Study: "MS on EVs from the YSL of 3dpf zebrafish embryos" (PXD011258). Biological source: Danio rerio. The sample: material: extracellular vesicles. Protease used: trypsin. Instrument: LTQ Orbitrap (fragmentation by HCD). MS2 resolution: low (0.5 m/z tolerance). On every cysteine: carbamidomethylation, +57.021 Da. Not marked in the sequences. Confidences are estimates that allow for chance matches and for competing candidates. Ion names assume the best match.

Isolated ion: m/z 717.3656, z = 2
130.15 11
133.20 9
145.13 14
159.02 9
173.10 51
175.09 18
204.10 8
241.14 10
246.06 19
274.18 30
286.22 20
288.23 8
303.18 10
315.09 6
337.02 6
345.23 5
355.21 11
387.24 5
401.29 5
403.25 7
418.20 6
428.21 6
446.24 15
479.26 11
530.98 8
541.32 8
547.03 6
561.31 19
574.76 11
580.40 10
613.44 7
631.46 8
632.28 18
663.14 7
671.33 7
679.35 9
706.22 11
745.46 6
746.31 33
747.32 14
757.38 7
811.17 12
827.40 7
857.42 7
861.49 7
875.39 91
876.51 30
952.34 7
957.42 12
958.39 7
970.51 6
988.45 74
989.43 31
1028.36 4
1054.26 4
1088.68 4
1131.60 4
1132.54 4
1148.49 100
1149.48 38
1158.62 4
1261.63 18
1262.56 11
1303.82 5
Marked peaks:
y1 +R: 175.09
y2 +I: 288.23
y3 +L: 401.29
y4 +C: 561.31
y5 +A: 632.28
y6 +N: 746.31
y7 +E: 875.39
y8 +I: 988.45
y9 +C: 1148.49
y9++: 574.76
y10 +L: 1261.63
y10++: 631.46
b2 +TA: 173.10
b3 +L: 286.22
b4 +C: 446.24
y7-H2O: 857.42
y8-H2O: 970.51
y9-NH3: 1131.60
b4-H2O: 428.21
b5-H2O: 541.32
b6-NH3: 671.33
a2: 145.13
a4: 418.20
y6 iso1: 747.32
y7 iso1: 876.51
y8 iso1: 989.43
y9 iso1: 1149.48
y10 iso1: 1262.56
Rank 1: TALCIENACLIR
Estimated probability: 99%
Chemical formula: C59H104N18O19S2
Theoretical neutral mass: 1432.7167 Da
Cleavages seen: 10 of 11
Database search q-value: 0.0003
Species: Danio rerio
Neutral mass: 1432.717 Da
Order not shown by the fragments: T1-A2